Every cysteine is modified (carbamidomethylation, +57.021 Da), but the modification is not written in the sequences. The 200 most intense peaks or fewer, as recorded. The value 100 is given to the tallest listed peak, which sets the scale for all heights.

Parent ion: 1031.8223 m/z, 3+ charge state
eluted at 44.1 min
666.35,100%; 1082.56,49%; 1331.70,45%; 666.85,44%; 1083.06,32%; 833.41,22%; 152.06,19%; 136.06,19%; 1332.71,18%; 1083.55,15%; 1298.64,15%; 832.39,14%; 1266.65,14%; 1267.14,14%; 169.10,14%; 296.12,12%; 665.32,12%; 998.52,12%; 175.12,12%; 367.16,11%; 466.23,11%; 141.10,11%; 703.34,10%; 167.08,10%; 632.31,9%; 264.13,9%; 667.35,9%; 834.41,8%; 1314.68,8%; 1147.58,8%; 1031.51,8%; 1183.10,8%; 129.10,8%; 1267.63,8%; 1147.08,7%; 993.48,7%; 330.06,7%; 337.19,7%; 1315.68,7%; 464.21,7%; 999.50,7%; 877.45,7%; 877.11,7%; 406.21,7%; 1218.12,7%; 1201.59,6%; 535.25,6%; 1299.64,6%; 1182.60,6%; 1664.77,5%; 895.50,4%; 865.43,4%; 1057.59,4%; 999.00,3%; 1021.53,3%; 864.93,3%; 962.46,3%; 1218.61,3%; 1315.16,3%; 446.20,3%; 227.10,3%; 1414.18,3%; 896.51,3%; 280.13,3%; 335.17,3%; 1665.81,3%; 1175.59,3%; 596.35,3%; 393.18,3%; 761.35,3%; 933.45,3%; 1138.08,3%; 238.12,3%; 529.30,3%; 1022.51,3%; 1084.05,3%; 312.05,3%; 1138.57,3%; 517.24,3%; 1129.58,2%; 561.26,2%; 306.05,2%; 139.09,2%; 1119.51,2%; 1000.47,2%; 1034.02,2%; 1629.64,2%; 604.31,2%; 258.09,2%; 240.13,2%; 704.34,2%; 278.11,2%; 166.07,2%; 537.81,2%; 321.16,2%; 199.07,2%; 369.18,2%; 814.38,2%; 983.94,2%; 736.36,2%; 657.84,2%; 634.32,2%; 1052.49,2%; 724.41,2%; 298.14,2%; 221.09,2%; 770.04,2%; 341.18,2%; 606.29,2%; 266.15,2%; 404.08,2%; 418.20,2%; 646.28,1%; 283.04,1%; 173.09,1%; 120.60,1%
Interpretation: APES(ph)PPAAEPAPAVGPAGDPCPPRQPQPVR
Confidence in the match: 99%
PTMs: phosphorylation on S4
Elemental formula: C131H206N39O44PS
Calculated mass: 3092.4539 Da
Bond coverage: 16 of 29
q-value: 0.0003
Protein: Polymerase (RNA) II (DNA directed) polypeptide M (Polr2m, A0A3B2WBC6)
Species: Mus musculus
Observed mass: 3092.445 Da
Residues the ladder does not order: A1-P2, P12-V14, G15-D19, P20-C21, P22-R24, P26-V29
Peak identities:
141.10  a2
169.10  b2
175.12  y1
227.10  internal PE
240.13  internal PAA
258.09  internal PC
266.15  internal PPA
280.13  b3-H2O
298.14  b3
337.19  internal PPAA
367.16  b4-H3PO4
369.18  internal PAAE
464.21  b5-H3PO4
466.23  internal PPAAE
529.30  y9-NH3++
537.81  y9++
561.26  b6-H3PO4
596.35  y5
632.31  b7-H3PO4
657.84  y11-NH3++
666.35  y11++
666.85  y11++ isotope
667.35  y11++ 2nd isotope
703.34  b8-H3PO4
724.41  y6
736.36  internal PCPPRQ
832.39  b9-H3PO4
864.93  y16++
865.43  y16++ isotope
998.52  y19++
1000.47  b11-H3PO4
1034.02  y20++
1057.59  y9-NH3
1082.56  y21++
1083.06  y21++ isotope
1138.08  y22-H2O++
1147.08  y22++
1147.58  y22++ isotope
1182.60  y23++
1183.10  y23++ isotope
1218.12  y24++
1218.61  y24++ isotope
1266.65  y25++
1267.14  y25++ isotope
1267.63  y25++ 2nd isotope
1314.68  y11-NH3
1315.16  y26++
1315.68  y11-NH3 isotope
1331.70  y11
1332.71  y11 isotope
1414.18  y28-H3PO4++
1664.77  b19-H3PO4

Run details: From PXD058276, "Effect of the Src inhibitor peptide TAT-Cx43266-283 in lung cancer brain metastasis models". The analysed material came from Mus musculus. Cleavage enzyme: trypsin. Instrument: Q Exactive.